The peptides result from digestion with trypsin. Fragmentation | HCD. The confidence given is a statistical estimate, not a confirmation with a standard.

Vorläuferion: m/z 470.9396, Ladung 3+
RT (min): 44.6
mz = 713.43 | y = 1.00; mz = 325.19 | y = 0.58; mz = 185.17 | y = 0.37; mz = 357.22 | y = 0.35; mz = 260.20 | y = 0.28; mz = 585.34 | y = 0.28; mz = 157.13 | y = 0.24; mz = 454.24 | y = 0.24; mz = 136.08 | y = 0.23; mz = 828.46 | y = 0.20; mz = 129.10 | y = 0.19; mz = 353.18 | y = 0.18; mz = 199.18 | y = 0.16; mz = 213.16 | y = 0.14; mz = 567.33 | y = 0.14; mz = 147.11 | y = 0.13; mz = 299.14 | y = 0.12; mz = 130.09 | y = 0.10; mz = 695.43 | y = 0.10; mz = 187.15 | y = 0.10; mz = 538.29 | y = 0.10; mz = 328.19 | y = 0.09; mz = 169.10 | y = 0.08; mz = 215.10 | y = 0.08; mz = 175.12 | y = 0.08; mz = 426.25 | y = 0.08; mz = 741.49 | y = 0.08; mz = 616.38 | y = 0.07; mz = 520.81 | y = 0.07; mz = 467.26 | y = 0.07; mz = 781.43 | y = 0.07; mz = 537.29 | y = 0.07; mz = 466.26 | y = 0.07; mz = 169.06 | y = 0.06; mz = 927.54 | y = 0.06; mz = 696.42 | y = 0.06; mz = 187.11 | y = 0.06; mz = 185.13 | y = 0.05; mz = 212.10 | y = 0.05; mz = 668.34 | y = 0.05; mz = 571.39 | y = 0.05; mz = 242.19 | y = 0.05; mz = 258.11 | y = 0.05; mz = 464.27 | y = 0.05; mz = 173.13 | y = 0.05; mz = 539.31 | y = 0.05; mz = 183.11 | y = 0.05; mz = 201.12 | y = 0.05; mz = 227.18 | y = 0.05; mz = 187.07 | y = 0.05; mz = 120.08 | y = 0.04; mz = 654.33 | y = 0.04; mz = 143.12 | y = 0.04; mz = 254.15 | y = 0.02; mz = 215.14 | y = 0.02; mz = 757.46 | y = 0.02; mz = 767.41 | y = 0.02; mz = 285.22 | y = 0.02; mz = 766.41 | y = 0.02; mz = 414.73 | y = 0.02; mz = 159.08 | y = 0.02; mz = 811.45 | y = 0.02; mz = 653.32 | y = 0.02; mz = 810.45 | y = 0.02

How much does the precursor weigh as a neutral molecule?
The value is 1409.797 Da, the product of (m/z − 1.00728) and 3.

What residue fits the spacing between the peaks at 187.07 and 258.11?
The residue mass of alanine (A) is 71.04, which matches the gap of 71.04.

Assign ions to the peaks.
147.11 y1 +K, 260.20 y2 +L, 616.38 y5 +ARE, 713.43 y6 +P, 357.22 y6++, 828.46 y7 +D, 414.73 y7++, 927.54 y8 +V, 464.27 y8++, 520.81 y9++ +I, 187.07 b2 +EG, 258.11 b3 +A, 129.10 y1-H2O, 130.09 y1-NH3, 242.19 y2-H2O, 695.43 y6-H2O, 810.45 y7-H2O, 169.06 b2-H2O, 353.18 b4-H2O, 159.08 a2, 328.19 int(IVD), 454.24 int(PARE), 567.33 int(PAREL), 811.45 y7-H2O 13C

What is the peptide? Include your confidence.
EGAIIVDPARELK
Match confidence: almost certain
Not ruled out: none close

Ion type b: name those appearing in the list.
b2 and b3.